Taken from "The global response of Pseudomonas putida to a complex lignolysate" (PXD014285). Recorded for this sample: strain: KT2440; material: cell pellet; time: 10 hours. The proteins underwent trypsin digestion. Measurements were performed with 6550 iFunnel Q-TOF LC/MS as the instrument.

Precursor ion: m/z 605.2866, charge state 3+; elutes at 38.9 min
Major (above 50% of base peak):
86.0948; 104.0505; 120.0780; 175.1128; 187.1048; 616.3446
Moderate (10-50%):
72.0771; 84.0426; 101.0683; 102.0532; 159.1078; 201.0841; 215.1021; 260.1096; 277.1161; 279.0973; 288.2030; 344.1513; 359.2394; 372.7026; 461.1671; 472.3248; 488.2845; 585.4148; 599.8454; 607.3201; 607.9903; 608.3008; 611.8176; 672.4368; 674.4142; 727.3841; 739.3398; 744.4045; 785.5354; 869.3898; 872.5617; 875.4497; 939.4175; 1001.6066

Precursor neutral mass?
1812.838 Da [(m/z − 1.00728) × 3].

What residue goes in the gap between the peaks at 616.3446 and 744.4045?
It works out to 128.0599, which fits glutamine (Q) (residue mass 128.0586).

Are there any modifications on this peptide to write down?
No, there is none to report.

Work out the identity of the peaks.
imm(L/I) (86.09); imm(M) (104.05); imm(F) (120.08); internal-MQ (260.11); b2+ (279.10); y2+ (288.20); y3+ (359.24); y6++ (372.70); b4-H2O+ (461.17); y4+ (488.28); y5+ (616.34); y6-NH3+ (727.38); b6+ (739.34); y6+ (744.40); y7+ (875.45); b8+ (939.42)

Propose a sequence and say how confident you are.
YDAELFEAMQQEALR (90%)

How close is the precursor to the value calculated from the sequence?
The mass error is +1.5 ppm, as the calculated m/z is 605.2857.

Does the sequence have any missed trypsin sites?
There are none.

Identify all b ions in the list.
b2, b6 and b8.

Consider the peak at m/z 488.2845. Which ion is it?
The ion observed at m/z 488.2845 is y4+. It represents the last 4 residues (EALR), charge 1+.